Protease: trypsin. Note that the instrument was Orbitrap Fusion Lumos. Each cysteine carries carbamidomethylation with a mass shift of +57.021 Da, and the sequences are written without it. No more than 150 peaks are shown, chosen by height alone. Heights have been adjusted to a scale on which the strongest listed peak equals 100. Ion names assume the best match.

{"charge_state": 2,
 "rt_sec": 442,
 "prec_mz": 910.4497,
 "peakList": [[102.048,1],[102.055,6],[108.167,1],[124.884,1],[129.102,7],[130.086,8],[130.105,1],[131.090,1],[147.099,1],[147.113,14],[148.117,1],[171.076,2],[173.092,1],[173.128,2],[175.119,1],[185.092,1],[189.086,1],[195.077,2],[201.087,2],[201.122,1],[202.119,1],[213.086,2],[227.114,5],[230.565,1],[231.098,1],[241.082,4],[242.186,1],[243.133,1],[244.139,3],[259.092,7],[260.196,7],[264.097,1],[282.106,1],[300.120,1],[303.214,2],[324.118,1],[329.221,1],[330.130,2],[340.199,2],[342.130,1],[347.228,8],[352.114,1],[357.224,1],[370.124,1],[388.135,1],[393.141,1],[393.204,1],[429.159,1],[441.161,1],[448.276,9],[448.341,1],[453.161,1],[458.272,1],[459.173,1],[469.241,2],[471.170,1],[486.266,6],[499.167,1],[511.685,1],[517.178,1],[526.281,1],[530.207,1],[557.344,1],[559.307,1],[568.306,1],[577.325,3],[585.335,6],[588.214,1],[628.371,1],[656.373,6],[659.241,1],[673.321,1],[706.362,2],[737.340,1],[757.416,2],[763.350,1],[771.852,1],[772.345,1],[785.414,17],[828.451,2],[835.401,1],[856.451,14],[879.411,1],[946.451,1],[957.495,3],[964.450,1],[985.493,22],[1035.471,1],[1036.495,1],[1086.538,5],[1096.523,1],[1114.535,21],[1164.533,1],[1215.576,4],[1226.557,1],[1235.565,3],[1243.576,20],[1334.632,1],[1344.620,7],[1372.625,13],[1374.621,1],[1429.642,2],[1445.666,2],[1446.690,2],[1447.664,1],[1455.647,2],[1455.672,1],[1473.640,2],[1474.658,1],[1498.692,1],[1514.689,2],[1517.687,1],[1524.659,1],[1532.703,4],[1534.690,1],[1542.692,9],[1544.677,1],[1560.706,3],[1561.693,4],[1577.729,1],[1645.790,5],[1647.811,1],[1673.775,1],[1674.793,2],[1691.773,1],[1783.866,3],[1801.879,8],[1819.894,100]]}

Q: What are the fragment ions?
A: 147.113 y1 +K | 260.196 y2 +I | 347.228 y3 +S | 448.276 y4 +T | 577.325 y5 +E | 706.362 y6 +E | 835.401 y7 +E | 964.450 y8 +E | 1164.533 y10 +EA | 1235.565 y11 +A | 1334.632 y12 +V | 244.139 b2 +SR | 357.224 b3 +L | 486.266 b4 +E | 585.335 b5 +V | 656.373 b6 +A | 785.414 b7 +E | 856.451 b8 +A | 985.493 b9 +E | 1114.535 b10 +E | 1243.576 b11 +E | 1372.625 b12 +E | 737.340 b13^2 +T | 1560.706 b14 +S | 1673.775 b15 +I | 129.102 y1-H2O | 130.086 y1-NH3 | 242.186 y2-H2O | 329.221 y3-H2O | 559.307 y5-H2O | 1445.666 y13-H2O | 227.114 b2-NH3 | 340.199 b3-NH3 | 469.241 b4-NH3 | 568.306 b5-NH3 | 1096.523 b10-H2O | 1226.557 b11-NH3 | 1455.672 b13-H2O | 1542.692 b14-H2O | 771.852 b14-H2O^2 | 458.272 a4 | 557.344 a5 | 757.416 a7 | 828.451 a8 | 957.495 a9 | 1086.538 a10 | 1215.576 a11 | 1344.620 a12 | 1532.703 a14 | 1645.790 a15 | 1819.894 parent | 171.076 int(TS-H2O) | 173.092 int(AE-CO) | 173.128 int(SI-CO) | 189.086 int(TS) | 201.087 int(AE) | 201.122 int(SI) | 213.086 int(ET-H2O) | 231.098 int(ET) | 241.082 int(EE-H2O) | 243.133 int(LE) | 259.092 int(EE) | 330.130 int(EAE) | 370.124 int(EEE-H2O) | 388.135 int(EEE) | 459.173 int(EAEE) | 517.178 int(EEEE) | 102.055 imm(E) | 130.105 y1-H2O M+1 | 131.090 y1-NH3 M+1 | 148.117 y1 M+1

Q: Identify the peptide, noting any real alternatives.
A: SRLEVAEAEEEETSIK (99%)

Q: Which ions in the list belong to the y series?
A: y1, y2, y3, y4, y5, y6, y7, y8, y10, y11 and y12.